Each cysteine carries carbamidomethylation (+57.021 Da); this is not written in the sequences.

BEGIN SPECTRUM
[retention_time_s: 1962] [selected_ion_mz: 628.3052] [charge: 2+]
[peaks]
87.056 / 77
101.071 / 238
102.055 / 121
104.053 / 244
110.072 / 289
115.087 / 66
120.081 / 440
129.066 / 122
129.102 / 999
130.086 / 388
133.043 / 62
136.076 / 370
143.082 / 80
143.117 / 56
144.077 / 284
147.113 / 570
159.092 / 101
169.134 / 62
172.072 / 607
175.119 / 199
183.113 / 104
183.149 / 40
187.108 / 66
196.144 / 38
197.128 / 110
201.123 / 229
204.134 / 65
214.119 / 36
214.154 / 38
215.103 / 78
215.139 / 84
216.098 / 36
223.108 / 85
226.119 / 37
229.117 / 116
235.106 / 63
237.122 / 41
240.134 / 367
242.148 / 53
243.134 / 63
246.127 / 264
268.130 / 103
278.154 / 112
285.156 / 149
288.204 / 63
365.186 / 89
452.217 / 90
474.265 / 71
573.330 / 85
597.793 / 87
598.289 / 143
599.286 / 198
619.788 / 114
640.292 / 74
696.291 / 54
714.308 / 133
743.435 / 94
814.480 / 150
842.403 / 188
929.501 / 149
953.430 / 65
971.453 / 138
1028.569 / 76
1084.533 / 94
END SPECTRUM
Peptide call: [+43.0058]-QLEKDFSSMK - 0.99
Modifications: carbamylation on the N-terminus
Precursor mass error: +3.5 ppm
Intensity explained: 56%
Measured neutral mass: 1254.596 Da
Stretches of unproven order: none
Assigned peaks:
imm(Q): 101.071
imm(E): 102.055
imm(M): 104.053
imm(F): 120.081
y1-H2O: 129.102
y1-NH3: 130.086
a1: 144.077
y1: 147.113
b1: 172.072
int LE-CO: 215.139
int FS: 235.106
int LE: 243.134
b2-NH3: 268.130
y2: 278.154
b2: 285.156
y3: 365.186
y4: 452.217
y5: 599.286
parent-NH3^2+: 619.788
b5-NH3: 640.292
y6: 714.308
y7: 842.403
y8: 971.453
y9: 1084.533

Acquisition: The sample was obtained from Homo sapiens. Protein digestion was performed with trypsin. Ion dissociation was performed by HCD.